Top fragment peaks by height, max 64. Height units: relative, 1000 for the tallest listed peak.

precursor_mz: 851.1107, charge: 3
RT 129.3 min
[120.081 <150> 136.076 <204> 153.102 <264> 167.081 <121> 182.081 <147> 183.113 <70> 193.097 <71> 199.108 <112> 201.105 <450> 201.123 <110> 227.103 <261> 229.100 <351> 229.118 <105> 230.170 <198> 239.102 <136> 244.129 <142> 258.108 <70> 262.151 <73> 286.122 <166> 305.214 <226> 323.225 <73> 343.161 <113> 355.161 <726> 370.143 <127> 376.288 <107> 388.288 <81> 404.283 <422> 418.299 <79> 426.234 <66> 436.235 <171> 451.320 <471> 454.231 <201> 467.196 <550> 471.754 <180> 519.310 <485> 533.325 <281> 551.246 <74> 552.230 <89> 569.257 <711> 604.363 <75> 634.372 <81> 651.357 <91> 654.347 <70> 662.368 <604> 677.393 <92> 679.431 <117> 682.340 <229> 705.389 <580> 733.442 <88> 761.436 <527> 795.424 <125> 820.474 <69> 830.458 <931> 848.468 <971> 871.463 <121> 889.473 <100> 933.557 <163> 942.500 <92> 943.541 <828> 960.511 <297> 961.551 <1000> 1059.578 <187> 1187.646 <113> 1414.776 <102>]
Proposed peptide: (+304.21)-VEEVSLPEQVDIIISEPMGY [99%]
Modifications: a TMTpro tag on the N-terminus; Chemical formula: C108[13C]7H184N22[15N]2O38S; Precursor mass error: +0.1 ppm; Explained intensity: 71%; Bonds covered: 12 of 19; Taxon: Mus musculus; Neutral mass: 2550.310 Da; Cleavage: one end was not made by the enzyme; Order not fixed by the main ion series: P7-E8, Q9-V10, D11-E16
Assigned peaks: [(961.551, "b6"), (848.468, "b5"), (830.458, "b5-H2O"), (943.541, "b6-H2O"), (355.161, "int(PEQ)"), (569.257, "int(PEQVD)"), (662.368, "b3"), (467.196, "y4"), (761.436, "b4"), (201.105, "int(PM-CO)"), (404.283, "b1"), (229.100, "int(PM)"), (533.325, "b2"), (227.103, "int(PE)"), (682.340, "int(PEQVDI)"), (305.214, "intact tag"), (136.076, "immonium Y"), (454.231, "int(PEQV)"), (286.122, "int(PMG)"), (933.557, "a6"), (182.081, "y1"), (239.102, "y2"), (370.143, "y3"), (343.161, "int(QVD)"), (1187.646, "b8"), (199.108, "int(PE-CO)"), (201.123, "int(SL)"), (376.288, "a1"), (229.118, "int(EV)"), (1414.776, "b10"), (733.442, "a4"), (634.372, "a3"), (258.108, "int(EQ)"), (183.113, "int(SL-H2O)"), (820.474, "a5")]

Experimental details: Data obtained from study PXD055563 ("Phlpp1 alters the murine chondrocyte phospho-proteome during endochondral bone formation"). Species sampled: Mus musculus. Conditions of this sample: material: chondrocytes; extract: total protein (unenriched); fraction: 05. The protease here was trypsin. The measurements were made on Orbitrap Fusion Lumos.